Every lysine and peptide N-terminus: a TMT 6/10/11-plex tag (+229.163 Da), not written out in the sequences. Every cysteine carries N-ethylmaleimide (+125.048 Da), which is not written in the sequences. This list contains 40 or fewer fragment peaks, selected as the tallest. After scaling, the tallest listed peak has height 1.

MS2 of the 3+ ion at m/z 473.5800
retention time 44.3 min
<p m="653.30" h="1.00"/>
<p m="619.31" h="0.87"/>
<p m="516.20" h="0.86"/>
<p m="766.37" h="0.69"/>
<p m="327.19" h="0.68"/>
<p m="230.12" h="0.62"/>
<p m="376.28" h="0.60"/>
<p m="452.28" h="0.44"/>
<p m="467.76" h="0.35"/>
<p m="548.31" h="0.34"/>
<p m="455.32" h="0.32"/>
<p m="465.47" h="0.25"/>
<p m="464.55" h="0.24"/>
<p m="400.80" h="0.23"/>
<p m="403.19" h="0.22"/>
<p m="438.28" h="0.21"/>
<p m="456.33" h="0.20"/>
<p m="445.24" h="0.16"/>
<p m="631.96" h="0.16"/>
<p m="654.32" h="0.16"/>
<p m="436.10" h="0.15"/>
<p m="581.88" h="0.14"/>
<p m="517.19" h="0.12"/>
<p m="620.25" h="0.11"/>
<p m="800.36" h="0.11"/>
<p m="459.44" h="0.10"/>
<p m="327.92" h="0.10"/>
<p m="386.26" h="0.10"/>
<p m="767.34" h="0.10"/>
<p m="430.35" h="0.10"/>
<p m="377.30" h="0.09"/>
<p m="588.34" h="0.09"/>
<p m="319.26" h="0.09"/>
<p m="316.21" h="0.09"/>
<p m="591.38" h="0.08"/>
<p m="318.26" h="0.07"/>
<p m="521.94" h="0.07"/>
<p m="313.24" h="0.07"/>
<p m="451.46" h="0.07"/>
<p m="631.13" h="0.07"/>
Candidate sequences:
#1 FGNAFHLCR (99%)
Error: +3.8 ppm
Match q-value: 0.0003
Taxon: Mus musculus
Measured neutral mass: 1417.718 Da
Order taken from the database: G2-N3, C8-R9
Matched peaks:
- 318.26: y4-H2O 2+
- 327.19: y4 2+
- 400.80: y5 2+
- 403.19: y2
- 436.10: y6 2+
- 452.28: b6 2+
- 467.76: precursor-H2O 3+
- 516.20: y3
- 517.19: y3 isotope
- 521.94: y8 2+
- 548.31: b3
- 619.31: b4
- 620.25: b4 isotope
- 653.30: y4
- 654.32: y4 isotope
- 766.37: b5
- 767.34: b5 isotope
- 800.36: y5

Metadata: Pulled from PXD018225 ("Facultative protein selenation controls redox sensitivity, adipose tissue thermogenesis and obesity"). The biological source of the sample is Mus musculus. Enzyme: trypsin. Acquisition details: instrument LTQ Orbitrap Velos, fragmentation CID. Fragments were measured at unit resolution, so match them within 0.5 m/z.